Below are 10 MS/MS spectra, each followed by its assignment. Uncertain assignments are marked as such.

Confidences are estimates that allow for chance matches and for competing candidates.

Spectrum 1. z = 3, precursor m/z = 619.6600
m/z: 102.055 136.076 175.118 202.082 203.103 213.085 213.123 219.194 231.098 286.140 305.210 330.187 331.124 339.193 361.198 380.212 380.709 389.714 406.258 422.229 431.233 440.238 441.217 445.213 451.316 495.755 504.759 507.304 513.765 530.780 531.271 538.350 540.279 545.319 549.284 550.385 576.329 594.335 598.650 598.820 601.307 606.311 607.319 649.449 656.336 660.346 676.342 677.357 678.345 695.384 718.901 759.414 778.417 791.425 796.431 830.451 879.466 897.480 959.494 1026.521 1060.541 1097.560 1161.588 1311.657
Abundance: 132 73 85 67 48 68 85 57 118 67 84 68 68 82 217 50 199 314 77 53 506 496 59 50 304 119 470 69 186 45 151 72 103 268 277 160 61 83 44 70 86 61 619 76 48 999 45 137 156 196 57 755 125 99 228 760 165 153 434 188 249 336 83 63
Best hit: (itraq8)-TTSTTTEAVDLAWR with an M+1 precursor (almost certain)
Share of listed intensity explained: 53% | Precursor neutral mass: 1855.958 Da (M+1 peak)
Ion assignments: 175.118: y_1+ | 361.198: y_2+ | 545.319: y_4+ | 660.346: y_5+ | 759.414: y_6+ | 380.212: y_6++ | 830.451: y_7+ | 959.494: y_8+ | 1060.541: y_9+ | 530.780: y_9++ | 1161.588: y_10+ | 406.258: b_1+ | 507.304: b_2+ | 594.335: b_3+ | 695.384: b_4+ | 796.431: b_5+ | 897.480: b_6+ | 1026.521: b_7+ | 1097.560: b_8+ | 1311.657: b_10+ | 576.329: b_3-H2O+ | 778.417: b_5-H2O+ | 879.466: b_6-H2O+ | 203.103: int TT | 213.085: int TE-H2O | 231.098: int TE | 286.140: int AVD | 102.055: imm. E | 305.210: intact tag

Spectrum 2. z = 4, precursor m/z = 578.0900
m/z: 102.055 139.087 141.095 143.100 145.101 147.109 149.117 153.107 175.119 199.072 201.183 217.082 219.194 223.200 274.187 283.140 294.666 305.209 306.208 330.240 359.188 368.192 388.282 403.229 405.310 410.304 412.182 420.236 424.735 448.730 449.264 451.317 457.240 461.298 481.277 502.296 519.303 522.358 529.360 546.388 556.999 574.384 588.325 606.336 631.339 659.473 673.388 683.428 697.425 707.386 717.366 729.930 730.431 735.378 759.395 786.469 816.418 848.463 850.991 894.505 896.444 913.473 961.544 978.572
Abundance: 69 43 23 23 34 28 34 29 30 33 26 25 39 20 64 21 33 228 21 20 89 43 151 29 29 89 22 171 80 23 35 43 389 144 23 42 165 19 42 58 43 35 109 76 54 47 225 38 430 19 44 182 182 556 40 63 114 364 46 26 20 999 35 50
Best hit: (itraq8)-DVSEILK(itraq8)PGQEVEVR with an M+3 precursor (almost certain)
Share of listed intensity explained: 80% | Precursor neutral mass: 2308.331 Da (M+3 peak)
Ion assignments: 175.119: y_1+ | 274.187: y_2+ | 403.229: y_3+ | 502.296: y_4+ | 631.339: y_5+ | 759.395: y_6+ | 816.418: y_7+ | 913.473: y_8+ | 457.240: y_8++ | 673.388: y_9++ | 449.264: y_9+++ | 729.930: y_10++ | 786.469: y_11++ | 850.991: y_12++ | 894.505: y_13++ | 420.236: b_1+ | 519.303: b_2+ | 606.336: b_3+ | 735.378: b_4+ | 848.463: b_5+ | 961.544: b_6+ | 697.425: b_7++ | 896.444: y_8-NH3+ | 448.730: y_8-NH3++ | 588.325: b_3-H2O+ | 717.366: b_4-H2O+ | 707.386: a_4+ | 199.072: int SE-H2O | 217.082: int SE | 283.140: int PGQ | 412.182: int PGQE | 546.388: int LK(itraq8) | 659.473: int ILK(itraq8) | 102.055: imm. E | 305.209: intact tag | 730.431: y_10++ isotope

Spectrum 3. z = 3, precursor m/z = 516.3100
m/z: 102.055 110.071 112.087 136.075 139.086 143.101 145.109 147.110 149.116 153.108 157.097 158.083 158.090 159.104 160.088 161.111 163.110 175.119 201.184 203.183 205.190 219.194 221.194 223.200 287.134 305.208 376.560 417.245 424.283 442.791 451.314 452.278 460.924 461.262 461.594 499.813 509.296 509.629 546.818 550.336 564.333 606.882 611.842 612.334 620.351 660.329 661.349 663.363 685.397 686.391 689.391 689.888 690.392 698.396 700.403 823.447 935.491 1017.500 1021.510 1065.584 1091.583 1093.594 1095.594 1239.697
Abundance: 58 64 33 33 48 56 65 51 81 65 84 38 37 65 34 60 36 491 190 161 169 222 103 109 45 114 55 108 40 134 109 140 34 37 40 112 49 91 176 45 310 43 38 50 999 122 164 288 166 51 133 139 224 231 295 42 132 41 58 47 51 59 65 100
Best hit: (itraq8)-FK(itraq8)NELER with an M+3 precursor (highly likely)
Share of listed intensity explained: 28% | Precursor neutral mass: 1545.908 Da (M+3 peak)
Ion assignments: 175.119: y_1+ | 417.245: y_3+ | 660.329: y_5+ | 546.818: y_6++ | 452.278: b_1+ | 442.791: b_2++ | 499.813: b_3++ | 564.333: b_4++ | 685.397: b_6++ | 158.090: y_1-NH3+ | 287.134: y_2-NH3+ | 424.283: a_1+ | 509.296: prec-H2O+++ | 509.629: prec-NH3+++ | 102.055: imm. E | 112.087: imm. R-NH3

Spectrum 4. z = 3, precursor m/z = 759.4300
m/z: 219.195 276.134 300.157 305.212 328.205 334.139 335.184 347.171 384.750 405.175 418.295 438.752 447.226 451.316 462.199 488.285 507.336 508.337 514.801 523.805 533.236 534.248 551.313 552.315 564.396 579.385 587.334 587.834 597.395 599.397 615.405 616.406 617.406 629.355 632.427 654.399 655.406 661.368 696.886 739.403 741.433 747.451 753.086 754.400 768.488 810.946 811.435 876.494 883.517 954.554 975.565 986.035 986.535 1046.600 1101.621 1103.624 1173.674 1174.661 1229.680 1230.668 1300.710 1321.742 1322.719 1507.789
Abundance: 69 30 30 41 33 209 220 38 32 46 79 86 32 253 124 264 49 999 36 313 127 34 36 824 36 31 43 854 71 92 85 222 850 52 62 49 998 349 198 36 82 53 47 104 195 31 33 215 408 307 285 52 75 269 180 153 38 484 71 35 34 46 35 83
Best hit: (itraq8)-LTIDEVAGAFADLFGK(itraq8) with an M+1 precursor (almost certain)
Share of listed intensity explained: 50% | Precursor neutral mass: 2275.268 Da (M+1 peak)
Ion assignments: 451.316: y_1+ | 508.337: y_2+ | 655.406: y_3+ | 328.205: y_3++ | 768.488: y_4+ | 384.750: y_4++ | 883.517: y_5+ | 954.554: y_6+ | 1101.621: y_7+ | 551.313: y_7++ | 1229.680: y_9+ | 1300.710: y_10+ | 418.295: b_1+ | 632.427: b_3+ | 747.451: b_4+ | 876.494: b_5+ | 975.565: b_6+ | 1046.600: b_7+ | 1103.624: b_8+ | 1174.661: b_9+ | 1507.789: b_12+ | 753.086: prec-H2O+++ | 276.134: int GAF | 300.157: int EVA | 334.139: int FAD | 347.171: int AGAF | 405.175: int AFAD | 305.212: intact tag

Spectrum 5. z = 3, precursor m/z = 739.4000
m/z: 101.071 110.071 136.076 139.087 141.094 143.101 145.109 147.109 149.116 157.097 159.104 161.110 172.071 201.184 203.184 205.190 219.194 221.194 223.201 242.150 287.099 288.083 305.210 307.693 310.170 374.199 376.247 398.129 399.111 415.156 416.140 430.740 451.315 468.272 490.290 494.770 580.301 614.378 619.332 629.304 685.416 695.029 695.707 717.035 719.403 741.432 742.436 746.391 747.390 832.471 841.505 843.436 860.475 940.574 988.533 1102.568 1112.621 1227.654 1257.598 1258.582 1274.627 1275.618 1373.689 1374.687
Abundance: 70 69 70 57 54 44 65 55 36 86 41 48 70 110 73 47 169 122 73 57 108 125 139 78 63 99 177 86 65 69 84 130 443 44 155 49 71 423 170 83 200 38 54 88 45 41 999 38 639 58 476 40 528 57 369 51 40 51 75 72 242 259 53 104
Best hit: (itraq8)-ANEQLQNGDVVGAYK(itraq8) with an M+2 precursor (highly likely) / (itraq8)-ANEQLQN(deam)GDVVGAYK(itraq8) with an M+1 precursor (less likely)
The extra dalton could be deamidation or an isotope peak.
Share of listed intensity explained: 68% | Precursor neutral mass: 2215.178 Da (M+2 peak)
Ion assignments, assuming the first: 451.315: y_1+ | 614.378: y_2+ | 307.693: y_2++ | 685.416: y_3+ | 742.436: y_4+ | 841.505: y_5+ | 940.574: y_6+ | 1112.621: y_8+ | 376.247: b_1+ | 490.290: b_2+ | 619.332: b_3+ | 747.390: b_4+ | 860.475: b_5+ | 988.533: b_6+ | 1102.568: b_7+ | 1274.627: b_9+ | 1373.689: b_10+ | 1257.598: b_9-NH3+ | 157.097: int VG | 172.071: int NG | 242.150: int QL | 287.099: int NGD | 415.156: int QNGD | 101.071: imm. Q | 136.076: imm. Y | 305.210: intact tag | 1374.687: b_10+ isotope

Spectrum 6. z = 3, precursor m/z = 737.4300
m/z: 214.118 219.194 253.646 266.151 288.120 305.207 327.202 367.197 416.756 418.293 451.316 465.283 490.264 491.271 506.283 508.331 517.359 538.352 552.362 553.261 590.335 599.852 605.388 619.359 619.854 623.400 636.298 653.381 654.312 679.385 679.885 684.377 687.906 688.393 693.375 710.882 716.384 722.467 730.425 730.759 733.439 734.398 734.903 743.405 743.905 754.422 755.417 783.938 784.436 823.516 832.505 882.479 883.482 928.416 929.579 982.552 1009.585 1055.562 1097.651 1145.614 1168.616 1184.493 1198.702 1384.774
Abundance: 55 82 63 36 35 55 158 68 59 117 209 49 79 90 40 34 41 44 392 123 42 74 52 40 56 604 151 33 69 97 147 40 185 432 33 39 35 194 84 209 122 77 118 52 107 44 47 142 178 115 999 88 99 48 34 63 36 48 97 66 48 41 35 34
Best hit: (itraq8)-ISVEVPPATGETVATK(itraq8) with an M+3 precursor (almost certain)
Share of listed intensity explained: 59% | Precursor neutral mass: 2209.268 Da (M+3 peak)
Ion assignments: 451.316: y_1+ | 552.362: y_2+ | 623.400: y_3+ | 722.467: y_4+ | 823.516: y_5+ | 1009.585: y_7+ | 688.393: y_11++ | 418.293: b_1+ | 733.439: b_4+ | 832.505: b_5+ | 929.579: b_6+ | 1097.651: b_8+ | 1198.702: b_9+ | 1384.774: b_11+ | 605.388: y_3-H2O+ | 679.385: y_11-H2O++ | 679.885: y_11-NH3++ | 730.425: prec-H2O+++ | 730.759: prec-NH3+++ | 266.151: int PPA | 288.120: int TGE | 367.197: int PPAT | 553.261: int PPATGE

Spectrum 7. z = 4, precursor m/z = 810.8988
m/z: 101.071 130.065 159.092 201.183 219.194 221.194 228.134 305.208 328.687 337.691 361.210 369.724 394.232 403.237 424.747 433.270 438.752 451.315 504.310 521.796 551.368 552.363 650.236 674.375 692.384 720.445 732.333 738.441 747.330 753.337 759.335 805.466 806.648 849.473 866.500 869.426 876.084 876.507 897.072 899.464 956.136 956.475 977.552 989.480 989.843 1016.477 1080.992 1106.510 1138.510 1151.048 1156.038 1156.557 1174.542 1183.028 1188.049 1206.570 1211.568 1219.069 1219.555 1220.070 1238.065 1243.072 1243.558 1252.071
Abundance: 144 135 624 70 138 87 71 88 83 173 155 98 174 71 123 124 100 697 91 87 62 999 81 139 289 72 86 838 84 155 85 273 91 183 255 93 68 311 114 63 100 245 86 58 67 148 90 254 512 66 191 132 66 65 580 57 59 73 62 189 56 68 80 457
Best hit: (itraq8)-QASTIATTM(diox)MDLHFM(ox)EDVQWTK(itraq8) (about even) / (itraq8)-QASTIATTMM(diox)DLHFM(ox)EDVQWTK(itraq8) (less likely) / (itraq8)-QASTIATTM(ox)M(diox)DLHFMEDVQWTK(itraq8) (less likely)
Too few site-determining ions to place the modification firmly.
Precursor neutral mass: 3239.566 Da
Ion assignments, assuming the first: 451.315: y_1+ | 552.363: y_2+ | 738.441: y_3+ | 369.724: y_3++ | 866.500: y_4+ | 1183.028: y_16++ | 433.270: b_1+ | 504.310: b_2+ | 692.384: b_4+ | 805.466: b_5+ | 876.507: b_6+ | 977.552: b_7+ | 869.426: b_13++ | 1016.477: b_15++ | 1080.992: b_16++ | 1138.510: b_17++ | 1188.049: b_18++ | 1252.071: b_19++ | 361.210: y_3-NH3++ | 849.473: y_4-NH3+ | 424.747: y_4-H2O++ | 1174.542: y_16-NH3++ | 674.375: b_4-H2O+ | 1243.072: b_19-H2O++ | 1243.558: b_19-NH3++ | 806.648: prec-NH3++++ | 228.134: int VQ | 101.071: imm. Q | 159.092: imm. W

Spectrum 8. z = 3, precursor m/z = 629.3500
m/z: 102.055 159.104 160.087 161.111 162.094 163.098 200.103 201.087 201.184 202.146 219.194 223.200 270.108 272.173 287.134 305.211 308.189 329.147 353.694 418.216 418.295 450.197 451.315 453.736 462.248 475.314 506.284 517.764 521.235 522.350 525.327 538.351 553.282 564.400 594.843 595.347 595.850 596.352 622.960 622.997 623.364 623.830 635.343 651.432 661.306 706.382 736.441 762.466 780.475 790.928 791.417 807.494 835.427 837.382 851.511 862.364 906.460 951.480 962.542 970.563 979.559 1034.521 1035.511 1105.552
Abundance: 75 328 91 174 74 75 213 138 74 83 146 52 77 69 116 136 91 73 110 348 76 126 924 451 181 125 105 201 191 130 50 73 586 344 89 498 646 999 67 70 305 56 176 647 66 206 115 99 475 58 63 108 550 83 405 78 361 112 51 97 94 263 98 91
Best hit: (itraq8)-GLC(cam)AQ(deam)AQAESLK(itraq8) with an M+1 precursor (highly likely)
Share of listed intensity explained: 38% | Precursor neutral mass: 1885.028 Da (M+1 peak)
Ion assignments: 451.315: y_1+ | 564.400: y_2+ | 651.432: y_3+ | 780.475: y_4+ | 851.511: y_5+ | 979.559: y_6+ | 475.314: b_2+ | 635.343: b_3+ | 706.382: b_4+ | 835.427: b_5+ | 906.460: b_6+ | 1034.521: b_7+ | 1105.552: b_8+ | 762.466: y_4-H2O+ | 962.542: y_6-NH3+ | 102.055: imm. E | 305.211: intact tag

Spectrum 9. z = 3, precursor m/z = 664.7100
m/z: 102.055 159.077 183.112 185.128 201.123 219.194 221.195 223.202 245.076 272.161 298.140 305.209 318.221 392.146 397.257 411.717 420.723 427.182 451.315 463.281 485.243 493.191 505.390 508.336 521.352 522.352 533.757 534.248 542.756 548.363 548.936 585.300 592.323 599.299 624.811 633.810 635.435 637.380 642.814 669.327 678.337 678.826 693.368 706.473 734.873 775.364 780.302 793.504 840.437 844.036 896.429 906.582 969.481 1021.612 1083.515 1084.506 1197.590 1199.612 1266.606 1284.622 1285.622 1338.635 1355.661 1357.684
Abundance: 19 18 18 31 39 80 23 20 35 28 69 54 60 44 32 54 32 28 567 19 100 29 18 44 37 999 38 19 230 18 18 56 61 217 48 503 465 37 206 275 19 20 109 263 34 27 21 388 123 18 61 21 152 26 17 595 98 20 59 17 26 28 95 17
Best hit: (itraq8)-GTETFEDISALAK(itraq8) with an M+2 precursor (almost certain)
Share of listed intensity explained: 65% | Precursor neutral mass: 1991.108 Da (M+2 peak)
Ion assignments: 451.315: y_1+ | 522.352: y_2+ | 635.435: y_3+ | 318.221: y_3++ | 706.473: y_4+ | 793.504: y_5+ | 397.257: y_5++ | 906.582: y_6+ | 1021.612: y_7+ | 463.281: b_2+ | 592.323: b_3+ | 693.368: b_4+ | 840.437: b_5+ | 969.481: b_6+ | 1084.506: b_7+ | 1197.590: b_8+ | 1284.622: b_9+ | 1355.661: b_10+ | 1266.606: b_9-H2O+ | 159.077: int SA | 183.112: int IS-H2O | 185.128: int AL | 201.123: int IS | 245.076: int ED | 272.161: int ISA | 392.146: int FED | 493.191: int TFED | 102.055: imm. E | 305.209: intact tag | 1285.622: b_9+ isotope

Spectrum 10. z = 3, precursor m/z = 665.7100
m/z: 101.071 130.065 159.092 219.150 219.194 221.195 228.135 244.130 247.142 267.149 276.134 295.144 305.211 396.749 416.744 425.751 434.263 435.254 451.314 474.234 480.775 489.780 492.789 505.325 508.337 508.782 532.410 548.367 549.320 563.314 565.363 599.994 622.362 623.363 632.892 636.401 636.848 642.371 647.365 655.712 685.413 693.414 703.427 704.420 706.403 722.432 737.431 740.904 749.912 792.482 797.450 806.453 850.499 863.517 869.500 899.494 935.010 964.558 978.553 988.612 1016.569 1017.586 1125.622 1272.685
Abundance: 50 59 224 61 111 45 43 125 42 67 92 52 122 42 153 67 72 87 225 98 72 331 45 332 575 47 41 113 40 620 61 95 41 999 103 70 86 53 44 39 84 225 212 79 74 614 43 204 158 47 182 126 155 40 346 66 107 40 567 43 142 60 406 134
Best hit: (itraq8)-SLPTFQFFVDGK(itraq8) with an M+1 precursor (almost certain)
Share of listed intensity explained: 57% | Precursor neutral mass: 1994.108 Da (M+1 peak)
Ion assignments: 451.314: y_1+ | 508.337: y_2+ | 623.363: y_3+ | 722.432: y_4+ | 869.500: y_5+ | 435.254: y_5++ | 1016.569: y_6+ | 508.782: y_6++ | 505.325: b_2+ | 703.427: b_4+ | 850.499: b_5+ | 978.553: b_6+ | 1125.622: b_7+ | 1272.685: b_8+ | 704.420: y_4-H2O+ | 685.413: b_4-H2O+ | 219.150: int FV-CO | 247.142: int FV | 267.149: int FF-CO | 276.134: int FQ | 295.144: int FF | 474.234: int PTFQ | 101.071: imm. Q | 305.211: intact tag

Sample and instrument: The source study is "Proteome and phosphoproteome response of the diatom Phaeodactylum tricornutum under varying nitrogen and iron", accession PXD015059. The specimen is from Phaeodactylum tricornutum. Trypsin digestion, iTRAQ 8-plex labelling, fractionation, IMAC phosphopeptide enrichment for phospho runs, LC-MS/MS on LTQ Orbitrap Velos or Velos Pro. Enzymatic digestion was performed using trypsin. Instrument used: LTQ Orbitrap Velos.